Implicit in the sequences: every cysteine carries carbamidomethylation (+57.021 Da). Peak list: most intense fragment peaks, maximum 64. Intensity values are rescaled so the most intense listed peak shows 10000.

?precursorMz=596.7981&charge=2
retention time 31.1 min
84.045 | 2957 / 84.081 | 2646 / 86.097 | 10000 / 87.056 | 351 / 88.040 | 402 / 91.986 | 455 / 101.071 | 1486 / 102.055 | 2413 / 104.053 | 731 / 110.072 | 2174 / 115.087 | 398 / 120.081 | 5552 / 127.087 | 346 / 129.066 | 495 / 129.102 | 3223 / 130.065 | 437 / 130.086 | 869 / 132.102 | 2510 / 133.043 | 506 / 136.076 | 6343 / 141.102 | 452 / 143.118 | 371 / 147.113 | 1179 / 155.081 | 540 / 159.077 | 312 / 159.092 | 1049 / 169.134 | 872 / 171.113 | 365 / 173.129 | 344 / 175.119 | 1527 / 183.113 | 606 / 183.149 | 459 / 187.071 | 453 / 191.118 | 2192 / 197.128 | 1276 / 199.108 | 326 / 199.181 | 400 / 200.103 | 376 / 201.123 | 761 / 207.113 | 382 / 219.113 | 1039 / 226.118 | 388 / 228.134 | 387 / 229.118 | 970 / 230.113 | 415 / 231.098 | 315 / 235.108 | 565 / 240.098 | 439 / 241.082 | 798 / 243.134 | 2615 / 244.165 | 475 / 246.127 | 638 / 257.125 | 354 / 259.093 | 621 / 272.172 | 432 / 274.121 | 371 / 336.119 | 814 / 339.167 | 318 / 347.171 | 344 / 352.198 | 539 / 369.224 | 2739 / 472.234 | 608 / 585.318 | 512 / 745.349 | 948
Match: unknown
Measured neutral mass: 1191.582 Da

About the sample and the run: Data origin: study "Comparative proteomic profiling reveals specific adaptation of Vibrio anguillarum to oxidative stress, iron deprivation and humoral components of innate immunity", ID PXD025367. Experimental condition: organism: Vibrio anguillarum. Digestion was done with trypsin. Acquisition details: instrument Q Exactive, fragmentation HCD.